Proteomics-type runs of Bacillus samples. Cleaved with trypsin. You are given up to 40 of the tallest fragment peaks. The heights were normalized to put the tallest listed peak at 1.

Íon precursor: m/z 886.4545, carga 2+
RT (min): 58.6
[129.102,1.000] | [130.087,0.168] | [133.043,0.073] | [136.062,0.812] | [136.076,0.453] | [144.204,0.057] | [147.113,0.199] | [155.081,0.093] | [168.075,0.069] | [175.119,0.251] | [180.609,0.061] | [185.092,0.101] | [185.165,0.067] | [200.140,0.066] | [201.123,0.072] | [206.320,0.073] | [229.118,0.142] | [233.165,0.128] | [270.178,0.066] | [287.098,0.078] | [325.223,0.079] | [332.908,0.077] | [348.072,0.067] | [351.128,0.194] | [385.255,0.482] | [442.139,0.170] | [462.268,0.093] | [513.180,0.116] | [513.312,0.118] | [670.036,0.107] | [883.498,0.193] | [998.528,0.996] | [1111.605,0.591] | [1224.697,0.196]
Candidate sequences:
- QSC(cam)TALIDQLEQPIR (99%)
PTMs: carbamidomethylation on C3 | Chemical formula: C74H126N22O26S | Theoretical neutral mass: 1770.8934 Da | Precursor mass error: +0.6 ppm | Share of listed intensity explained: 39% | Bonds covered: 7 of 14 | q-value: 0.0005 | Precursor neutral mass: 1770.894 Da | Order not shown by the fragments: Q1-A5, Q9-E11, P13-I14
Labelled peaks:
133.043	Imm-C(cam)
175.119	y1
385.255	y3
513.312	y4
883.498	y7
998.528	y8
1111.605	y9
1224.697	y10